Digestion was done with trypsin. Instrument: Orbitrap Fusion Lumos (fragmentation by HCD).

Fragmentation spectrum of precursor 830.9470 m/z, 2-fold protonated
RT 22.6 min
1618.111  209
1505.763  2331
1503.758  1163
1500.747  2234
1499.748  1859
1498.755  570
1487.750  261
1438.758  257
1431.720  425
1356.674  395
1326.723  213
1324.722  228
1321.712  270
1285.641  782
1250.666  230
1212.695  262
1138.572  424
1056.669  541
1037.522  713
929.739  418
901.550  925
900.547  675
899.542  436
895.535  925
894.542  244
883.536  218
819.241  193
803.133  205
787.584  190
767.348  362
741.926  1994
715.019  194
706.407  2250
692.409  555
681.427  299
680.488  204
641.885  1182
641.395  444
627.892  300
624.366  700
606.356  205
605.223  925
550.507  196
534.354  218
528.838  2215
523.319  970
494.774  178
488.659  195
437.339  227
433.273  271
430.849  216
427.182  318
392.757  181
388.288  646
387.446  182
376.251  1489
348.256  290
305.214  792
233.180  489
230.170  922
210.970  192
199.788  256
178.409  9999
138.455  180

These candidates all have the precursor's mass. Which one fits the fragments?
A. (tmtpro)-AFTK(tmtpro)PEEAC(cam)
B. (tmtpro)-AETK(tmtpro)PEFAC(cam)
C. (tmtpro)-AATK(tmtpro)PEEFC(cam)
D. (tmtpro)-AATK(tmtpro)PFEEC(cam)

A

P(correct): 0.99
Peaks accounted for:
y5	605.223
y6 +K(tmtpro)	1037.522
y7 +T	1138.572
y8 +F	1285.641
b1 +(tmtpro)-A	376.251
b2 +F	523.319
b3 +T	624.366
b4 +K(tmtpro)	1056.669
b4^2	528.838
b6^2 +PE	641.885
b7^2 +E	706.407
b8^2 +A	741.926
b3-18	606.356
a1	348.256
internal-PEEA	427.182
internal-FTK(tmtpro)	681.427
cleaved tag	305.214